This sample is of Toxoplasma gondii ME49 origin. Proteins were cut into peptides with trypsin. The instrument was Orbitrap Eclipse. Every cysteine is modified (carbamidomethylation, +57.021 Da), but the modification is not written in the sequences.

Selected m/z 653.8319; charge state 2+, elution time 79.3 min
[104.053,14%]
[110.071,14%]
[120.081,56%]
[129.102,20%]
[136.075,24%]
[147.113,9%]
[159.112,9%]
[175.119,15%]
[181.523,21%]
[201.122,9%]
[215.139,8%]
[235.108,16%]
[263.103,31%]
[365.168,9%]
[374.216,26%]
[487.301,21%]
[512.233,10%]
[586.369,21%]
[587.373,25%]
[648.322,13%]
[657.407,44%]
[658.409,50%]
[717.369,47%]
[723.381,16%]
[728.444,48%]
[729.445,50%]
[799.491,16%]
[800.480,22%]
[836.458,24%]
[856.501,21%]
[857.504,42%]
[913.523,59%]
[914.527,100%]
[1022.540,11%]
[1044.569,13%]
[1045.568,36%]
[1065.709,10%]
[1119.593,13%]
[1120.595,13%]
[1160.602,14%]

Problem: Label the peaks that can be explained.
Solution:
175.12: y1+
374.22: y4+
487.30: y5+
586.37: y6+
657.41: y7+
728.44: y8+
856.50: y10+
913.52: y11+
1044.57: y12+
263.10: b2+
235.11: a2+
104.05: imm(M)
120.08: imm(F)

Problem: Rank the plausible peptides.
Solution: FDMGGAAAVLGAAR
Certainty: almost certain

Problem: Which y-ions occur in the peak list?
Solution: y1, y4, y5, y6, y7, y8, y10, y11 and y12.

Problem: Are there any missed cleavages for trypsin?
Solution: None were missed.

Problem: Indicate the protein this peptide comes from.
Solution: Leucyl aminopeptidase LAP (LAP, S8GHV2), residues 568 to 581.